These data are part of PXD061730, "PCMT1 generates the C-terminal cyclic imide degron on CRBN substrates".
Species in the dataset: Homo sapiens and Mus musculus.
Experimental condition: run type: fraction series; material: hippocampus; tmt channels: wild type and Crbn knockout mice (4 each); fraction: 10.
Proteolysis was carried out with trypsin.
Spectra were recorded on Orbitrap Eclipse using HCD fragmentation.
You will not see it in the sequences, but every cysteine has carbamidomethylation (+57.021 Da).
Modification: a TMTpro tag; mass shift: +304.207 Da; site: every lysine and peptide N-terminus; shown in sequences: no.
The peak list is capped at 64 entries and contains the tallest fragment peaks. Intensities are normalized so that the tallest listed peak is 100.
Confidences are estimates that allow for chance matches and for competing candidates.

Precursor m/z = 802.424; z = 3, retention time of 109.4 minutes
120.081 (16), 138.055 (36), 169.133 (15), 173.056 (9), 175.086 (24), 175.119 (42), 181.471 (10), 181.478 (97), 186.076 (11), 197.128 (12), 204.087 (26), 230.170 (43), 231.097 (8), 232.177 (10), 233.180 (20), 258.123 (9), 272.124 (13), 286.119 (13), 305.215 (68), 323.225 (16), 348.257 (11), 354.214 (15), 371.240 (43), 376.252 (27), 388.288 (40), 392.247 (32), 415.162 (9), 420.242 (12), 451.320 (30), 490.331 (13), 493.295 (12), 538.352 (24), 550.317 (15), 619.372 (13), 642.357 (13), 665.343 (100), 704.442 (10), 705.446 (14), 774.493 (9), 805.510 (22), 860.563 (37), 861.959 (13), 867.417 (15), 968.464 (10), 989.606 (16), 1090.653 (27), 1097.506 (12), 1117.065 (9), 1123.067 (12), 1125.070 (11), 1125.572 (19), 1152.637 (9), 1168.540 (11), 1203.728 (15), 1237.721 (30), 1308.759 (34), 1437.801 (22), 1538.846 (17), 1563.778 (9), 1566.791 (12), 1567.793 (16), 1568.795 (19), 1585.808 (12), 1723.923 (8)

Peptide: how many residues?
Its length is 16 residues.

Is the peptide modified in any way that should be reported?
Yes. Modification list: oxidation on W5.

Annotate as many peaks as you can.
120.081: Imm-F; 175.119: y1; 305.215: cleaved tag; 354.214: y3-NH3; 371.240: y3; 392.247: b1; 493.295: b2; 550.317: b3; 619.372: int. EGK; 665.343: b4; 860.563: y5; 861.959: y12-H2O²⁺; 867.417: b5; 968.464: b6; 989.606: y6; 1090.653: y7; 1097.506: b7; 1168.540: b8; 1237.721: y8; 1308.759: y9; 1437.801: y10; 1538.846: y11

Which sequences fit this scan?
1. STGDW[Oxidation]TEAFTEGKPVR - good, 90%

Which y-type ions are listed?
y1, y3, y5, y6, y7, y8, y9, y10 and y11.